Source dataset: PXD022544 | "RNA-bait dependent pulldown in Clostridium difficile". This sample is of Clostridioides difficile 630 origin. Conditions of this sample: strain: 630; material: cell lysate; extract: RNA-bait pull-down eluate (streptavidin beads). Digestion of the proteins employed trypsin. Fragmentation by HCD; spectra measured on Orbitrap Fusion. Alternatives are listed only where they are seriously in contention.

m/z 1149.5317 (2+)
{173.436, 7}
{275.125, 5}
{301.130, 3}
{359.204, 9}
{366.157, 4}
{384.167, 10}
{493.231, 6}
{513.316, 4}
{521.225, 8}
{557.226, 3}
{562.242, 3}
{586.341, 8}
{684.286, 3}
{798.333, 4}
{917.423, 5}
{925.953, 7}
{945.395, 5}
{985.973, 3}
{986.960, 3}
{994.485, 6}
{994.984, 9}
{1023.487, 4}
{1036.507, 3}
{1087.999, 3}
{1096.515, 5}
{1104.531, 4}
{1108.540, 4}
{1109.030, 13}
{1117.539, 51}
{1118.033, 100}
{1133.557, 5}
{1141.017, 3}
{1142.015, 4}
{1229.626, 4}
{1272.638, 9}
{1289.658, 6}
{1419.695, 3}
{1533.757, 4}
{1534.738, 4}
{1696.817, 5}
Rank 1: YM[+15.9949]HHYNFPAYSVGEARPSR
Est. probability: 0.90
Also possible: -
Theoretical neutral mass: 2297.0436 Da
Precursor error: +2.3 ppm
Explained intensity: 31%
Taxon: Clostridioides difficile
Residues whose order the peaks leave open: Y1-M2, H4-F7, P8-E14, A15-R16, P17-R19
Ion assignments: 384.167 b3-CH4SO, 994.984 y17++ M+1, 1272.638 y12-NH3, 359.204 y3, 521.225 b4-CH4SO, 586.341 y5, 925.953 y16++, 994.485 y17++, 1289.658 y12, 945.395 b7-CH4SO, 1696.817 y15-NH3, 1104.531 y10-NH3, 798.333 b6-CH4SO, 1533.757 y14-NH3, 684.286 b5-CH4SO, 1419.695 y13-NH3, 1141.017 parent-NH3++, 985.973 y17-NH3++, 562.242 internal HYNF